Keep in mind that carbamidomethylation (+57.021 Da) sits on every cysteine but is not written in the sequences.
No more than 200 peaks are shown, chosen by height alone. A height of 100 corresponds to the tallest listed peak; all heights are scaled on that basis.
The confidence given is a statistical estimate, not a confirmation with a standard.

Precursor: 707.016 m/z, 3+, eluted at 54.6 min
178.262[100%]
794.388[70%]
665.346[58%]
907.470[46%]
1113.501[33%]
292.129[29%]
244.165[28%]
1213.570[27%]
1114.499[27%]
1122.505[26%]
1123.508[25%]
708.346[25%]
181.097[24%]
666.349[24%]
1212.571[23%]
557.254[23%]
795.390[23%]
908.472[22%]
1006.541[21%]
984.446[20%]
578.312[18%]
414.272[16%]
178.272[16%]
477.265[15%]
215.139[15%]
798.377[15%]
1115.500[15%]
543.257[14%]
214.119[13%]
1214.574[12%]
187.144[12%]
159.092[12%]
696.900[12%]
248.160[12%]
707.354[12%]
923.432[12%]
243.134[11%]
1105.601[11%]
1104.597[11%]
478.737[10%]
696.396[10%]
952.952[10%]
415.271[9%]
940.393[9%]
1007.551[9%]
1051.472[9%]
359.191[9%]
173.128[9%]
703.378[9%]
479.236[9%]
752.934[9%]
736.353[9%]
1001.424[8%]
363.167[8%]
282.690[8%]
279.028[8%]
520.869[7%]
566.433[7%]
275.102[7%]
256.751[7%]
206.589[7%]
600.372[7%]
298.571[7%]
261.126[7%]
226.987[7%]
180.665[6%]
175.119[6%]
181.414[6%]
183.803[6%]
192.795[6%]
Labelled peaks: 248.16 -> y2 +TK, 477.27 -> y4 +TQ, 578.31 -> y5 +T, 665.35 -> y6 +S, 794.39 -> y7 +E, 907.47 -> y8 +L, 1006.54 -> y9 +V, 952.95 -> y16 2+, 215.14 -> b2 +LT, 798.38 -> b7, 1113.50 -> b9 +WE, 557.25 -> b9 2+, 1212.57 -> b10 +V, 359.19 -> y3-NH3, 187.14 -> a2, 244.17 -> a3, 243.13 -> int LE, 159.09 -> immonium W, 666.35 -> y6 M+1, 795.39 -> y7 M+1, 908.47 -> y8 M+1, 1007.55 -> y9 M+1, 1114.50 -> b9 M+1, 1115.50 -> b9 M+2, 1213.57 -> b10 M+1, 1214.57 -> b10 M+2
ID: LTGLHEM(+15.99)WEVLESTTQTK
Certainty: 99%
Mods: oxidation on M7 | Theoretical neutral mass: 2118.0303 Da | Explained intensity: 50% | Backbone bonds with an ion: 9 of 17 | Protein: Spectrin beta chain (SPTBN1, A0A2I3M122) | Residues: 1355-1372 | Residues whose order the peaks leave open: L1-T2, G3-M7, W8-E9, T15-Q16, T17-K18

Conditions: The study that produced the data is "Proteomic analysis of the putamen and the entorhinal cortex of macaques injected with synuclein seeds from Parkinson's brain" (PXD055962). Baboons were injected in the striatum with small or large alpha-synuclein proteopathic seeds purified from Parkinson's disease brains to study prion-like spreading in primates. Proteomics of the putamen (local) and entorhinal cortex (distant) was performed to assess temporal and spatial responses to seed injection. Sample details: organism: Papio (baboon). Enzyme used for proteolysis: trypsin. For these measurements the instrument was Orbitrap Fusion Lumos and fragmentation was done by HCD.